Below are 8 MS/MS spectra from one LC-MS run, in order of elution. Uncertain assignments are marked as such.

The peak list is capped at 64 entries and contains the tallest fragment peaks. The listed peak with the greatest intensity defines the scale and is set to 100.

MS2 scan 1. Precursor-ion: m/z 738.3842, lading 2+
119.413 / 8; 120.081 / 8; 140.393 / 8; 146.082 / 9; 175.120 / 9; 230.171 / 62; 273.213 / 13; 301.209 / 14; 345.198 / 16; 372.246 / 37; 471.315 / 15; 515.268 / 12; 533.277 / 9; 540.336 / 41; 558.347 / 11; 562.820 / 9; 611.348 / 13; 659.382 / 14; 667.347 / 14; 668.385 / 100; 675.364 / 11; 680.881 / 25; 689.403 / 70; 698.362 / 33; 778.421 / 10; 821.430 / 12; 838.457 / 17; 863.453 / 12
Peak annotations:
y1 175.120
y7 838.457
b1 301.209
b2 372.246
b3 471.315
y7-NH3 821.430
b4-H3PO4 540.336
a1 273.213
precursor-H3PO4^2 689.403
tag ion 230.171
Suggested sequence: [TMT6plex]-AAVS[Phospho]PPSERPR
Confidence: 98%
Other contenders: none
Protein: Phosphatidylinositol 4,5-bisphosphate 5-phosphatase A (Inpp5j, P59644) | Position in protein: 66-76

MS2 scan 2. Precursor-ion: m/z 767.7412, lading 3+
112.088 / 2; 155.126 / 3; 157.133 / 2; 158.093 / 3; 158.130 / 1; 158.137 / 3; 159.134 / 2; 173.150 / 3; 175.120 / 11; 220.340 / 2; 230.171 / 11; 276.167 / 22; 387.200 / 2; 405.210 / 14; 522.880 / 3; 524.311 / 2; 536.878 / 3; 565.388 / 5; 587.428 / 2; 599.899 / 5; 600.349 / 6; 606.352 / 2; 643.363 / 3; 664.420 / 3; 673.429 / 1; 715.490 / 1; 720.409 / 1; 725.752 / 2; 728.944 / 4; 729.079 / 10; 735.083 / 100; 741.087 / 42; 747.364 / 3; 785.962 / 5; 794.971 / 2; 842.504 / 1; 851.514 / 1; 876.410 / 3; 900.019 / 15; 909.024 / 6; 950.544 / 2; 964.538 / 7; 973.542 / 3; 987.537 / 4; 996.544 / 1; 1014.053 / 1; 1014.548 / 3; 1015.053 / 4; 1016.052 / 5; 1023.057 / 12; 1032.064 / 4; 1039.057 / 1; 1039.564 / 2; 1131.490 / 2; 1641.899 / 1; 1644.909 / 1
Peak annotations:
y1 175.120
y2 276.167
y3 405.210
y6 747.364
y7 876.410
b1 587.428
b2 715.490
b3^2 536.878
b4^2 565.388
y1-NH3 158.093
y3-H2O 387.200
y10-H3PO4 1131.490
b5-H3PO4^2 599.899
b6-H3PO4^2 664.420
b7-H3PO4^2 728.944
b8-H3PO4^2 785.962
b9-H3PO4^2 842.504
b10-H3PO4^2 900.019
b11-H3PO4^2 964.538
precursor-H3PO4^3 735.083
imm. R-NH3 112.088
tag ion 230.171
Suggested sequence: [TMT6plex]-K[TMT6plex]QK[TMT6plex]GS[Phospho]EENLDETR
Confidence: 99%
Other contenders: none
Protein: Alpha-adducin (Add1, Q9QYC0) | Position in protein: 582-594

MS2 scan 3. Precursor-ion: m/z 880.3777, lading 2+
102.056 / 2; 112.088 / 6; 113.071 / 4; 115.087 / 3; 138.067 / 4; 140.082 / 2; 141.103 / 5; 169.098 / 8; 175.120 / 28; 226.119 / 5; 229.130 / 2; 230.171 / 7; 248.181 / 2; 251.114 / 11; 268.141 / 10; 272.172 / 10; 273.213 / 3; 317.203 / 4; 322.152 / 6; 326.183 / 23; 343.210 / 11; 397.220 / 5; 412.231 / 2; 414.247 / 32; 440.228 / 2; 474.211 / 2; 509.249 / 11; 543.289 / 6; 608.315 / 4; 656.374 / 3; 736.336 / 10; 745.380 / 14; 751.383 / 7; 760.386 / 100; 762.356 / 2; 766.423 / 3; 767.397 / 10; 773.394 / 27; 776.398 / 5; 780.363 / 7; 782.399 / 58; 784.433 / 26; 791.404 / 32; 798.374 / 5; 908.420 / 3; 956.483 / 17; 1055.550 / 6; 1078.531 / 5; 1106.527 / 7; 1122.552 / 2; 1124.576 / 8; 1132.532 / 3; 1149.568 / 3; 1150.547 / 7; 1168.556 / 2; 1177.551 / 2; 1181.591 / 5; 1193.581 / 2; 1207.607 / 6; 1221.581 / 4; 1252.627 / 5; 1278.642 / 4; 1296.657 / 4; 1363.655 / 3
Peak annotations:
y1 175.120
y3 343.210
y4 414.247
y5 543.289
y6 656.374
y7 784.433
y9 956.483
y10 1055.550
y2-NH3 229.130
y3-NH3 326.183
y4-NH3 397.220
y7-H2O 766.423
y11-H3PO4 1124.576
y13-H3PO4 1296.657
b2-H3PO4 268.141
b4-H3PO4 440.228
imm. E 102.056
imm. R-NH3 112.088
Suggested sequence: [Acetyl]-S[Phospho]RATS[Phospho]VGDQLEAPAR
Confidence: 98%
Other contenders: none

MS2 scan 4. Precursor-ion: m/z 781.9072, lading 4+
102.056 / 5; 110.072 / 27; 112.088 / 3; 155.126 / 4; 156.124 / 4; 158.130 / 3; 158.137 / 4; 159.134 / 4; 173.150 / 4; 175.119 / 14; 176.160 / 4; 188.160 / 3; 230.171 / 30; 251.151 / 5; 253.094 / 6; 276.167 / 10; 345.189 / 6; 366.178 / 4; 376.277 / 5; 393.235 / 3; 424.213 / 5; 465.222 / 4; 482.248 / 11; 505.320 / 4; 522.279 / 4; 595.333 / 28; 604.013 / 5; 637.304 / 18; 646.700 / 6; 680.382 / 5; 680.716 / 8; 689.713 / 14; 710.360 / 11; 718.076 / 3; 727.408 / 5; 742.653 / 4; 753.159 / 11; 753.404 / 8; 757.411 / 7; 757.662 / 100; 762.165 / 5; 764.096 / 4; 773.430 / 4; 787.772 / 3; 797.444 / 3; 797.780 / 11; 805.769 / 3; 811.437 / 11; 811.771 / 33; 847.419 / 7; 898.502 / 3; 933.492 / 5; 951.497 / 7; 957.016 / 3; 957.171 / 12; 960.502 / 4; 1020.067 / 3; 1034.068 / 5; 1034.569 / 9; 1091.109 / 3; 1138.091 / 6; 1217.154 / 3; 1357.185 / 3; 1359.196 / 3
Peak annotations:
y1 175.119
y2 276.167
b1 393.235
b2 522.279
b3 637.304
b9^3 604.013
b10^3 646.700
b11^2 1034.068
b11^3 689.713
b12^3 727.408
b14^3 811.437
y3-H3PO4 345.189
y4-H3PO4 482.248
y5-H3PO4 595.333
y6-H3PO4 710.360
y7-H3PO4 847.419
y7-H3PO4^2 424.213
y8-H3PO4 960.502
precursor-H3PO4^4 757.411
int. LHD 366.178
imm. E 102.056
imm. H 110.072
imm. R-NH3 112.088
tag ion 230.171
b11^2 isotope 1034.569
Suggested sequence: [TMT6plex]-YEDIK[TMT6plex]SK[TMT6plex]EEQELHDIHS[Phospho]TR
Confidence: 95%
Other contenders: [TMT6plex]-YEDIK[TMT6plex]SK[TMT6plex]EEQELHDIHST[Phospho]R (confidence 5%)
Protein: Neuronal membrane glycoprotein M6-a (Gpm6a, P35802) | Position in protein: 251-269

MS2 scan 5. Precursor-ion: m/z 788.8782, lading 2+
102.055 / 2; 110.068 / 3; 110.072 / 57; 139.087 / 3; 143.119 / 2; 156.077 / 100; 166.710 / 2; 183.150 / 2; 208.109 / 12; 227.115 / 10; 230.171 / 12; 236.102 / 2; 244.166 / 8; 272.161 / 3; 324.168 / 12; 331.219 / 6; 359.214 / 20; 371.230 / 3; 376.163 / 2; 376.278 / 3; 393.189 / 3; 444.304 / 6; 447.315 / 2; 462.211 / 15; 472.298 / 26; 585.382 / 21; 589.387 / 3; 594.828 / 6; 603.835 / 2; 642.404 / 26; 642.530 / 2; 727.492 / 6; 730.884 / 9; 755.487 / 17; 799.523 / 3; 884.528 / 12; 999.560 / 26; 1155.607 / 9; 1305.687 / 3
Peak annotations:
y1 156.077
y2 227.115
y3 324.168
b1 359.214
b2 472.298
b3 585.382
b4 642.404
b5 755.487
b6 884.528
b7 999.560
y4-H3PO4 393.189
b9-H3PO4 1155.607
a1 331.219
a2 444.304
a5 727.492
imm. E 102.055
imm. H 110.072
tag ion 230.171
Suggested sequence: [TMT6plex]-ELLGLEDSS[Phospho]PAH
Confidence: 90%
Other contenders: [TMT6plex]-ELLGLEDS[Phospho]SPAH (confidence 10%)
Protein: PiggyBac transposable element-derived protein 5 (Pgbd5, D3YZI9) | Position in protein: 512-523

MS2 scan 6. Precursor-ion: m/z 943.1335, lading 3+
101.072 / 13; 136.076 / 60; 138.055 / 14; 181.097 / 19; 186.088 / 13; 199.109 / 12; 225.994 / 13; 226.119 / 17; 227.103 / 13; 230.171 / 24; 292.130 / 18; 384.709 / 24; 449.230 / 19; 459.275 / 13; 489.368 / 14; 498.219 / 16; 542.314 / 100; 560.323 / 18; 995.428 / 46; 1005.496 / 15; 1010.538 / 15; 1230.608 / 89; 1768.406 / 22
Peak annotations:
y10 1005.496
y12 1230.608
b3 459.275
b7 995.428
b4-H3PO4 542.314
b8-H3PO4 1010.538
int. GAG 186.088
int. PE-CO 199.109
int. PQ 226.119
int. PE 227.103
int. YQ 292.130
imm. Q 101.072
imm. Y 136.076
tag ion 230.171
Suggested sequence: [TMT6plex]-SAAT[Phospho]PEELVYQVPQSTQELSGAGR
Confidence: 90%
Other contenders: none
Protein: Discoidin, CUB and LCCL domain-containing protein 2 (Dcbld2, Q91ZV3) | Position in protein: 735-758

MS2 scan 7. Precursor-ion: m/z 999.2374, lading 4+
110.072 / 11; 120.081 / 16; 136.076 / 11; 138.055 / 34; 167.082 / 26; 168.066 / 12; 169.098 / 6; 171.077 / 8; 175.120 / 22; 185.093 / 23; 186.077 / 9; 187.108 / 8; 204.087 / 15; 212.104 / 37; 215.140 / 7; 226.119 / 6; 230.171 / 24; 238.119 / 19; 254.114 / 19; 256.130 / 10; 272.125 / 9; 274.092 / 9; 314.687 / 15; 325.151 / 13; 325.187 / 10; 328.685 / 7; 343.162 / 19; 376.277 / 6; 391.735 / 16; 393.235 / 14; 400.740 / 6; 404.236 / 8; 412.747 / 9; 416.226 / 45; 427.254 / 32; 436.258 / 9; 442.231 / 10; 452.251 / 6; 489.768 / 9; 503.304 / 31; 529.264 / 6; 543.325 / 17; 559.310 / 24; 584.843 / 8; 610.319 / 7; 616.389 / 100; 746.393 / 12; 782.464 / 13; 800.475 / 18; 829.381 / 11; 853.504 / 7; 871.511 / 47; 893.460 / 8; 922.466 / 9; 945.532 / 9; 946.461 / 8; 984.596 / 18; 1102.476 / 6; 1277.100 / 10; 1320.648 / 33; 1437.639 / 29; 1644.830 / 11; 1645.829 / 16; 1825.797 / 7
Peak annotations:
y1 175.120
y4 416.226
b2 404.236
b3 503.304
b4 616.389
b6 800.475
b7 871.511
b8 984.596
y9-H3PO4 829.381
y12-H3PO4 1102.476
y15-H3PO4 1437.639
y19-H3PO4 1825.797
b6-H2O 782.464
b7-H2O 853.504
int. PSA-H2O 238.119
int. PSS-H2O 254.114
int. PSA 256.130
int. PSS 272.125
int. SAPS 343.162
int. PSSAV 442.231
int. PSSAVS 529.264
imm. H 110.072
tag ion 230.171
Suggested sequence: [TMT6plex]-SSVLPSALTTSAPSSAVSVVSSVDPTHASDTGGES[Phospho]PGSR
Confidence: 75%
Other contenders: [TMT6plex]-SSVLPSALTTSAPSSAVSVVSSVDPTHASDT[Phospho]GGESPGSR (confidence 10%)
Protein: Lipopolysaccharide-responsive and beige-like anchor protein (Lrba, Q9ESE1) | Position in protein: 1736-1774

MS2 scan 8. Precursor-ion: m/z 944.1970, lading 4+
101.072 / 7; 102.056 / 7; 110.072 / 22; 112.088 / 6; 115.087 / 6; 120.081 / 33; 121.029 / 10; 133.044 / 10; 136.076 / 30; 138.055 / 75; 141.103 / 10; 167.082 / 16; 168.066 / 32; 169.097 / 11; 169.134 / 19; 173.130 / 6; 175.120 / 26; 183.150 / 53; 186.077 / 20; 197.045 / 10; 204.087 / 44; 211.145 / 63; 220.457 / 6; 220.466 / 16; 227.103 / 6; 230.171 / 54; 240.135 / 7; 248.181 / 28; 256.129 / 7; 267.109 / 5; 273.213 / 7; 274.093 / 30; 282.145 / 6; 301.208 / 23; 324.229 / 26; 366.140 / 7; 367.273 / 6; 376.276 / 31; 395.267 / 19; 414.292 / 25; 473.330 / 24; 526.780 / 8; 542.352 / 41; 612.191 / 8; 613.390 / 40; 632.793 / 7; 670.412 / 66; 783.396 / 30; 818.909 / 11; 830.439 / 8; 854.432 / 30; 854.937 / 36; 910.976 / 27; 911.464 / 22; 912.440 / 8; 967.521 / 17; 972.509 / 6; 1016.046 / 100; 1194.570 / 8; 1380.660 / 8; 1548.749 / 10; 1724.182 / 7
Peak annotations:
y1 175.120
y15^2 783.396
y16^2 818.909
y17^2 854.432
y18^2 910.976
y19^2 967.521
y20^2 1016.046
b1 301.208
b2 414.292
b3 542.352
b4 613.390
b5 670.412
b6 830.439
y11-NH3 1194.570
y13-NH3 1380.660
y15-NH3 1548.749
a1 273.213
int. AAP 240.135
int. PAS 256.129
int. LPL 324.229
int. PLLA 395.267
imm. Q 101.072
imm. R-NH3 112.088
imm. F 120.081
imm. C(cam) 133.044
tag ion 230.171
y17^2 isotope 854.937
Suggested sequence: [TMT6plex]-AIQAGC[Carbamidomethyl]S[Phospho]QDDDC[Carbamidomethyl]LPLLAAPASVSGRPGSSFNFR
Confidence: 90%
Other contenders: none
Protein: Disks large-associated protein 3 (Dlgap3, Q6PFD5) | Position in protein: 504-536

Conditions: Organism of origin: Mus musculus. Experimental condition: method: TMT labelled, phosphopeptide enrichment, LC-MS/MS. The protease used was trypsin. Tandem mass spectra were obtained by HCD.